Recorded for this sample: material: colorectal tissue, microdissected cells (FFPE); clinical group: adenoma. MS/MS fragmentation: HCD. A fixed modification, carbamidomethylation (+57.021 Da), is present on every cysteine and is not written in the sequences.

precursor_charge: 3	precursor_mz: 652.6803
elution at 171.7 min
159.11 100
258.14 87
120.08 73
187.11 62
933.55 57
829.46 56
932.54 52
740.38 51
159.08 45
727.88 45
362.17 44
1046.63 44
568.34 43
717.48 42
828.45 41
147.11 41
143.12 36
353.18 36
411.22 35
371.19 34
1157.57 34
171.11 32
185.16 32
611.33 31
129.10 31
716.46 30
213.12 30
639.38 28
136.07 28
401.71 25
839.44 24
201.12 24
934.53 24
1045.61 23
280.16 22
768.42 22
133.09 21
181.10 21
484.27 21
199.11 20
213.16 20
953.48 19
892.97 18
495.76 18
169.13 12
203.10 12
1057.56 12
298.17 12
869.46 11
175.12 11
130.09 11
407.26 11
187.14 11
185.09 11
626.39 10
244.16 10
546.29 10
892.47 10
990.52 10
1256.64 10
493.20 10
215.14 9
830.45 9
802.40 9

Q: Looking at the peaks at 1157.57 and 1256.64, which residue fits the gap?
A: The difference is 99.07, which corresponds to valine (V), residue mass 99.07.

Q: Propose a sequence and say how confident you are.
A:
1. SVTTIPTVGFNVETVTYK (99%)

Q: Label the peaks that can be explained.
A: F immonium = 120.08; y1-H2O = 129.10; y1-NH3 = 130.09; Y immonium = 136.07; y1 = 147.11; a2 = 159.11; b2 = 187.11; internal TVG = 258.14; internal PTV-H2O = 280.16; internal PTV = 298.17; b4-H2O = 371.19; y3 = 411.22; b5-H2O = 484.27; y5 = 611.33; y13^2+ = 727.88; y6 = 740.38; y7 = 839.44; y8 = 953.48; y10 = 1157.57; y11 = 1256.64